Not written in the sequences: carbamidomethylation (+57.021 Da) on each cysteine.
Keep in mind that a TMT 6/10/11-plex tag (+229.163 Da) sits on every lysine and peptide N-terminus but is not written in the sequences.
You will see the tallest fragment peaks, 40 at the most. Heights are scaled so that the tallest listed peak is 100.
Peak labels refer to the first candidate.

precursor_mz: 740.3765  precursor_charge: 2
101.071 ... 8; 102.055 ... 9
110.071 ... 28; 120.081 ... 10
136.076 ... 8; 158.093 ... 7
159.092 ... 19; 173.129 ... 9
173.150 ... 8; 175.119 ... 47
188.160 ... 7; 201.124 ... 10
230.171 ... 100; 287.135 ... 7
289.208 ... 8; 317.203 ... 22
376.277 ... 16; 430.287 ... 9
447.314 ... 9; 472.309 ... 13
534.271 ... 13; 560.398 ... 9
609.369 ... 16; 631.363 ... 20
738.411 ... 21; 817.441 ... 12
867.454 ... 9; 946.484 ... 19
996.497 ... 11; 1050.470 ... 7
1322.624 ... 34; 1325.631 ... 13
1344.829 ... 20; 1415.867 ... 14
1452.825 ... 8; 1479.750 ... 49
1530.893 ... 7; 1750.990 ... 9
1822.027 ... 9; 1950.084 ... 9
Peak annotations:
175.119	y1
534.271	y4
1050.470	y8
317.203	b1
430.287	b2
631.363	b4
817.441	b5
946.484	b6
158.093	y1-NH3
287.135	y2-NH3
289.208	a1
1479.750	p
102.055	immonium E
159.092	immonium W
230.171	intact tag
Candidate: SISNWEVMER
Confidence in the match: 0.99
Mods: only the fixed ones
Molecular formula: C61[13C]4H103N16[15N]O20S
Explained intensity: 52%
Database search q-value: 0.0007
Protein match: A-kinase anchor protein 17A (AKAP17A, Q02040)
Protein's organism: Homo sapiens
Measured neutral mass: 1478.738 Da
Stretches of unproven order: S3-N4, V7-E9

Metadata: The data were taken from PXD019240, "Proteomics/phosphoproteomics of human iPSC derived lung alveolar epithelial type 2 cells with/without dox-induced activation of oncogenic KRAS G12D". The biological source of the sample is Homo sapiens. The sample: strain: iPSC line with NKX2-1 GFP and SFTPC tdTomato reporters; material: iPSC-derived alveolar epithelial type 2 cells; genotype: doxycycline-inducible KRAS G12D in AAVS1; extract: whole proteome; tmt mix: doxycycline vs vehicle. The peptides come from proteins digested with trypsin. Instrument = Q Exactive HF-X. Fragment m/z values are singly charged equivalents where a charge could be assigned, and as recorded otherwise.